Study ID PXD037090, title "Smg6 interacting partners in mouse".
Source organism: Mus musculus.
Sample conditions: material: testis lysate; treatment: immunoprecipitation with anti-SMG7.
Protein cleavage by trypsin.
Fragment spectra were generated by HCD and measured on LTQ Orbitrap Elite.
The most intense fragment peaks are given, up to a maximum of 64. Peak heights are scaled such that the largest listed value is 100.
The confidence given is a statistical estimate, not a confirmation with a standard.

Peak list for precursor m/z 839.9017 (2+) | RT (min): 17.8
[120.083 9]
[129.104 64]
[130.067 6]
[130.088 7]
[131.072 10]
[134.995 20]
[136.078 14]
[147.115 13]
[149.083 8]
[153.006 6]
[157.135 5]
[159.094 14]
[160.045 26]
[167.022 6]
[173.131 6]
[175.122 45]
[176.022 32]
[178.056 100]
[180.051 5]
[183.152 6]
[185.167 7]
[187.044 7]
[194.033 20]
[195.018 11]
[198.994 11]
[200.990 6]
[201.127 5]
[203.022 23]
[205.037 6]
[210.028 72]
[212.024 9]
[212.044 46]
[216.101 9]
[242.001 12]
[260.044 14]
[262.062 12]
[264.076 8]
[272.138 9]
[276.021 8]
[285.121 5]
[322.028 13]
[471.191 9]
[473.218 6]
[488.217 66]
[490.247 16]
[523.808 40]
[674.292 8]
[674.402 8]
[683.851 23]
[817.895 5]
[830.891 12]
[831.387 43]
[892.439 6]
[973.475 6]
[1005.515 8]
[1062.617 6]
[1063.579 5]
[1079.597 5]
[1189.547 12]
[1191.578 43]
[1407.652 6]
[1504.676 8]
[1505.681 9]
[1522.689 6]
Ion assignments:
  175.122 y1
  490.247 y3
  892.439 y7
  1005.515 y8
  1191.578 y10
  1407.652 y12
  1522.689 y13
  272.138 b2
  488.217 b4
  973.475 b9
  1189.547 b11
  1504.676 b13
  473.218 y3-NH3
  471.191 b4-NH3
  830.891 prec-H2O++
  831.387 prec-NH3++
  159.094 W immonium
  1505.681 b13 iso1
Putative peptide: RDTDGEISVSEWER
Assignment confidence: highly likely
Modified residues: none
Error: +17.5 ppm
Bonds covered: 8 of 13
Protein match: RIKEN cDNA 4930407I10 gene (4930407I10Rik, D3Z5T8)
Taxon: Mus musculus
Order taken from the database: T3-D4, G5-E6, S8-V9, S10-E11, W12-E13